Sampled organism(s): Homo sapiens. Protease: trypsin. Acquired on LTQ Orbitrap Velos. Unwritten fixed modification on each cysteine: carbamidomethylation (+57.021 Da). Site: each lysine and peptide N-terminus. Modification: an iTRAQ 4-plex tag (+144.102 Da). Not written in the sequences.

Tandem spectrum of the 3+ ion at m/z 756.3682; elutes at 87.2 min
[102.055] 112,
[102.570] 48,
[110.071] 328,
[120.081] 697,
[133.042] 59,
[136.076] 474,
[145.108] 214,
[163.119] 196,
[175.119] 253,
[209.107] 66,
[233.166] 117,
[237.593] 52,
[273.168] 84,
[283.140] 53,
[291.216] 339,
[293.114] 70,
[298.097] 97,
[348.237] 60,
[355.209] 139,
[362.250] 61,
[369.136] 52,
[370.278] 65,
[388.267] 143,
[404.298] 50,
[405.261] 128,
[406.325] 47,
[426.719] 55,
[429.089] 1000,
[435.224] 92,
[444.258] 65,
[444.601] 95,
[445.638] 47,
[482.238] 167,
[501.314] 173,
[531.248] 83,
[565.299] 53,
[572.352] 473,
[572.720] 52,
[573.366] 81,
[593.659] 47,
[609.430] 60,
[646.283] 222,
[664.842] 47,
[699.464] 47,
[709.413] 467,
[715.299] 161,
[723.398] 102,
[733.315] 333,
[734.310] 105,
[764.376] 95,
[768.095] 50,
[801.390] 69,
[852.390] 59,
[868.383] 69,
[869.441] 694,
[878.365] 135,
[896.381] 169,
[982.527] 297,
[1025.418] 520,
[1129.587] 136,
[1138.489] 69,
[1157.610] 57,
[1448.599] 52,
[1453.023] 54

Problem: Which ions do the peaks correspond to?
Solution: 175.12 (y1), 501.31 (y4), 572.35 (y5), 709.41 (y6), 355.21 (y6^2), 869.44 (y7), 435.22 (y7^2), 982.53 (y8), 1129.59 (y9), 565.30 (y9^2), 273.17 (b1), 531.25 (b3), 646.28 (b4), 733.32 (b5), 896.38 (b6), 1025.42 (b7), 715.30 (b5-H2O), 878.37 (b6-H2O), 868.38 (a6), 293.11 (int YE), 298.10 (int CH), 369.14 (int CHA), 102.06 (Imm-E), 110.07 (Imm-H), 120.08 (Imm-F), 133.04 (Imm-C(cam)), 136.08 (Imm-Y), 145.11 (cleaved tag)

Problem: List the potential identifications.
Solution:
1) QEEDSYEIFICHANVIR	firm